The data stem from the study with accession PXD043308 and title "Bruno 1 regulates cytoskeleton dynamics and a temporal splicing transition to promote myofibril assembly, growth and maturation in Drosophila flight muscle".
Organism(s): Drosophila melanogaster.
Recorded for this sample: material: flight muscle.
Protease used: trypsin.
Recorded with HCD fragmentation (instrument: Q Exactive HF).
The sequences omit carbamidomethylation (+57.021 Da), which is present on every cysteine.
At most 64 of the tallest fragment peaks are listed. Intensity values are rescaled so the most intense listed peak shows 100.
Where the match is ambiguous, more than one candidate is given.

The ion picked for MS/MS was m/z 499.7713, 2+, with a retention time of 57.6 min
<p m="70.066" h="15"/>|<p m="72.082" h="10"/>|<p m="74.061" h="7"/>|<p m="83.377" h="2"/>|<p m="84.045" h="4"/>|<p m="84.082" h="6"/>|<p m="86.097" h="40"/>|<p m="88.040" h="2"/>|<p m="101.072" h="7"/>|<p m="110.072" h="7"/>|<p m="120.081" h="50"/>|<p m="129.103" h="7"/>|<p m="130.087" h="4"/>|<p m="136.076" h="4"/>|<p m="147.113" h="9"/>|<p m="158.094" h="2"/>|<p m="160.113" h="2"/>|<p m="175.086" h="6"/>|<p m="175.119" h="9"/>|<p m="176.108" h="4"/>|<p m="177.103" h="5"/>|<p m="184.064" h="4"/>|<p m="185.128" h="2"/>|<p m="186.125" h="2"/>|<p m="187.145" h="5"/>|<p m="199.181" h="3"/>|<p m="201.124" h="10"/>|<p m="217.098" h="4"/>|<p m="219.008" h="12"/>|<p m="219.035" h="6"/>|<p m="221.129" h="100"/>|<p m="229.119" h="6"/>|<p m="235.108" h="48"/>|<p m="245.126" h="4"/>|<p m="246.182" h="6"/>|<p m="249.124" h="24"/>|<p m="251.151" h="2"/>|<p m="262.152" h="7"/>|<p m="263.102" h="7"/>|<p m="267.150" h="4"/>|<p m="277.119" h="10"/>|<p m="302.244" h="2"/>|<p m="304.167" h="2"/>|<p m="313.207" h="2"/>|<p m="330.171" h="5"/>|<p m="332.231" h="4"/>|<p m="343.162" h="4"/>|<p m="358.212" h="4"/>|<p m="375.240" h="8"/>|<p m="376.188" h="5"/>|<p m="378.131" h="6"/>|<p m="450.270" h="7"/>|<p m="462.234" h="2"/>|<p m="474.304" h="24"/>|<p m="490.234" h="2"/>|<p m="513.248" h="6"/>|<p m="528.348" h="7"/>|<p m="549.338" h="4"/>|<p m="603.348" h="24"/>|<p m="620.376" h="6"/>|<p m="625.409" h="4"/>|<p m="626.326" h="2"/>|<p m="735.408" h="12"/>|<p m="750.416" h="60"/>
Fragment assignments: y1 +R 175.119, y2 +S 262.152, y3 +L 375.240, y4 +V 474.304, y5 +E 603.348, y6 +F 750.416, b2 +TF 249.124, y1-17 158.094, y2-17 245.126, y3-17 358.212, a1 74.061, a2 221.129, int(LS) 201.124, int(EV) 229.119, int(FE) 277.119, int(FEV) 376.188, V immonium 72.082, E-18 immonium 84.045, L/I immonium 86.097, F immonium 120.081
Best hit: TFFEVLSR (prob. 99%)
Modifications: none; Explained intensity: 61%; Cleavages seen: 6 of 7; Taxon: Drosophila melanogaster; Residues the ladder does not order: T1-F2
Looks chimeric with: DFDAVGFVK, charge 2, m/z 499.25; its peaks: y1 147.113, y2 246.182, b2 263.102, b3 378.131, y4 450.270, y5 549.338, y6 620.376, y7 735.408